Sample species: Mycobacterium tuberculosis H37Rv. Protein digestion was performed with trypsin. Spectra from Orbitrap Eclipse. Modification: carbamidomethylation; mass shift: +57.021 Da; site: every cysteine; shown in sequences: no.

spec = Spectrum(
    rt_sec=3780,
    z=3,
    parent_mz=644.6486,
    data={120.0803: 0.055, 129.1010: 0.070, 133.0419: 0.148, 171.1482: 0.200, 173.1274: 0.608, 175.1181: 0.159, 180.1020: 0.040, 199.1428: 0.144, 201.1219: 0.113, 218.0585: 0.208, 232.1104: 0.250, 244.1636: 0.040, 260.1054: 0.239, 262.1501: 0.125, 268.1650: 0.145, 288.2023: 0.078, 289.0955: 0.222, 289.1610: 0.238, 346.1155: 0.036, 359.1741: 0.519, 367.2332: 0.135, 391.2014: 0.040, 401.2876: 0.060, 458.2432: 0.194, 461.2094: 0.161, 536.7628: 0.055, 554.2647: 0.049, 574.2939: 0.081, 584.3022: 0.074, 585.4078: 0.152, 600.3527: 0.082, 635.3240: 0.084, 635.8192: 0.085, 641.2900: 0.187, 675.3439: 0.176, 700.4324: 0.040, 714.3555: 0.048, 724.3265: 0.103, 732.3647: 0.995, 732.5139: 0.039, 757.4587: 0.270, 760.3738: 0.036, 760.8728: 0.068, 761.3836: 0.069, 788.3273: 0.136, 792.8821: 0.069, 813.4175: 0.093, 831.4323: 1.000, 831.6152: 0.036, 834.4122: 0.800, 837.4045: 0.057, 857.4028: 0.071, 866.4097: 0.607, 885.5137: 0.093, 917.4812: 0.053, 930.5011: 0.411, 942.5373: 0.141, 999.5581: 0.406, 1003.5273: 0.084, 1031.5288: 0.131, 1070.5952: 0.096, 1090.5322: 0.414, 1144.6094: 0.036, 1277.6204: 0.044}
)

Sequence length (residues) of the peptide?
Residues: 18.

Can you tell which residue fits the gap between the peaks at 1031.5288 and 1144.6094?
The difference is 113.0806, which corresponds to leucine or isoleucine (L/I), residue mass 113.0841.

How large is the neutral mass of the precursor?
Taking the proton mass 1.00728 off the m/z and then multiplying by 3 gives 1930.924 Da.

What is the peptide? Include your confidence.
TVFSRPGSAGALM(+15.99)SYESR, probability 99%

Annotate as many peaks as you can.
120.0803 (immonium F), 173.1274 (a2), 175.1181 (y1), 201.1219 (b2), 262.1501 (y2), 391.2014 (y3), 554.2647 (y4), 574.2939 (b5-17), 641.2900 (y5), 724.3265 (y6-64), 760.8728 (y15-64^2+), 788.3273 (y6), 792.8821 (y15^2+), 834.4122 (y16-64^2+), 857.4028 (y16-18^2+), 866.4097 (y16^2+), 1003.5273 (a11), 1031.5288 (b11), 1144.6094 (b12), 1277.6204 (y13-64)
Likely co-fragmented peptide: VVCVVGTIGDGGR, charge 2, m/z 644.84; its peaks: 199.1428 (b2), 289.1610 (y3), 359.1741 (b3), 458.2432 (b4), 461.2094 (y5), 675.3439 (y7), 732.3647 (y8), 831.4323 (y9), 930.5011 (y10), 1090.5322 (y11)